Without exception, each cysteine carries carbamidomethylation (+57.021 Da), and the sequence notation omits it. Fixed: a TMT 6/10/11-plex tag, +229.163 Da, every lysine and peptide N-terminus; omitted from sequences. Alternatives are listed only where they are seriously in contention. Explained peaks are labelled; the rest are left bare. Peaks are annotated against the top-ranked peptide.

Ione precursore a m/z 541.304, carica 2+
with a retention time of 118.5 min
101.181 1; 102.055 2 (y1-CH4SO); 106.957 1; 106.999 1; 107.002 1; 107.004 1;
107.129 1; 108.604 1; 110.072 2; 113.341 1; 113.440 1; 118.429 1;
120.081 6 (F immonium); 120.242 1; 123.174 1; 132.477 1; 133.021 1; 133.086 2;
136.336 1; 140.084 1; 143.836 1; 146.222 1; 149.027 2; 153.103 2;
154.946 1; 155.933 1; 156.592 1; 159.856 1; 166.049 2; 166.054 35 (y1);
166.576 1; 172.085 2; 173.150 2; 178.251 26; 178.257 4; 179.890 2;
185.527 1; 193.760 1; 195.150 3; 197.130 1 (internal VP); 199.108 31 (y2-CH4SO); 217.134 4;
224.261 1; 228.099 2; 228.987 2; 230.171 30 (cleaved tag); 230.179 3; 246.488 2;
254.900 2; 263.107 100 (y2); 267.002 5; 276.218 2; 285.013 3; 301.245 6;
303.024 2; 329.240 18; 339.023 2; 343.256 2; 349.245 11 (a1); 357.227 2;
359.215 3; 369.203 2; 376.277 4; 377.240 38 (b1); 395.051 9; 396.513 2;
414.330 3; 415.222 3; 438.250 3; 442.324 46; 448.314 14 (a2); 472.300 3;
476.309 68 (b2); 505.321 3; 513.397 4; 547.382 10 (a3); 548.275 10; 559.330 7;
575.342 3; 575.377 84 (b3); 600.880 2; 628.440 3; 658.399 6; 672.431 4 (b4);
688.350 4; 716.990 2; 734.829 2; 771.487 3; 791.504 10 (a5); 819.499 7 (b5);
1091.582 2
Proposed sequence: FVVPFPM[+15.9949]
Confidence: 98%
PTMs: oxidation on M7
Elemental formula: C51[13C]4H81N8[15N]O11S
Share of listed intensity explained: 63%
Backbone bonds with an ion: 6 of 6
Protein match: Flagellar Assembly Protein A N-terminal region domain-containing protein (Dhaf_4099, B8FTL6)
Residues: 40-46
Peptide ends: one end was not made by the enzyme
Residues whose order the peaks leave open: none

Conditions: The origin of the sample is Desulfitobacterium hafniense DCB-2. Sample details: strain: DCB-2; material: cells; extract: OFF-Gel peptide fraction; fraction: 02. The protease here was trypsin. Fragmentation by HCD; spectra measured on Orbitrap Fusion Lumos.